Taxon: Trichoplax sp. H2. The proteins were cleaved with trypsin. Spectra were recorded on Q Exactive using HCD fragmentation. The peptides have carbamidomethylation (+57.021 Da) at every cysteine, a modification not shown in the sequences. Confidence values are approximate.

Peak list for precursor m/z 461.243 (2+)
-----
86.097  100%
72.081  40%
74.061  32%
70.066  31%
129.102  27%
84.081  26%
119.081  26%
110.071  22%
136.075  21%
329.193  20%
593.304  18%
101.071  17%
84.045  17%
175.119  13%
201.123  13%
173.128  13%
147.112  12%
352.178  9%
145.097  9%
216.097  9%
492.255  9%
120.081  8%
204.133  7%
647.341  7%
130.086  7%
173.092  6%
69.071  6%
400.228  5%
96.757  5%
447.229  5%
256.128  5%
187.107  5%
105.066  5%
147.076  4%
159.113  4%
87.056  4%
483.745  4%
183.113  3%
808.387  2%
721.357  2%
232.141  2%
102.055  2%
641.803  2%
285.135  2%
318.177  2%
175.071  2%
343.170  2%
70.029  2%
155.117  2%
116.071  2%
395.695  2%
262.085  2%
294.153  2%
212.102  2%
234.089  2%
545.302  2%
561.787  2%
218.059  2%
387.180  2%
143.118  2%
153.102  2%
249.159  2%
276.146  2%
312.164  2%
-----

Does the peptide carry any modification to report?
Nope.

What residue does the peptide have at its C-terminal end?
The residue is arginine (R).

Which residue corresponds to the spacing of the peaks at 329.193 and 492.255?
The separation is 163.062, consistent with tyrosine (Y) at residue mass 163.063.

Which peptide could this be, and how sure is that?
1. ISQTYPGR 99%

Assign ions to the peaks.
70.066 = immonium P | 74.061 = immonium T | 84.045 = immonium Q-NH3 | 86.097 = immonium L/I | 101.071 = immonium Q | 136.075 = immonium Y | 173.128 = a2 | 175.119 = y1 | 183.113 = b2-H2O | 201.123 = b2 | 216.097 = int. SQ | 232.141 = y2 | 312.164 = y3-NH3 | 329.193 = y3 | 352.178 = y6-H2O²⁺ | 395.695 = y7-H2O²⁺ | 492.255 = y4 | 721.357 = y6 | 808.387 = y7

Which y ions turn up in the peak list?
y1, y2, y3, y4, y6 and y7.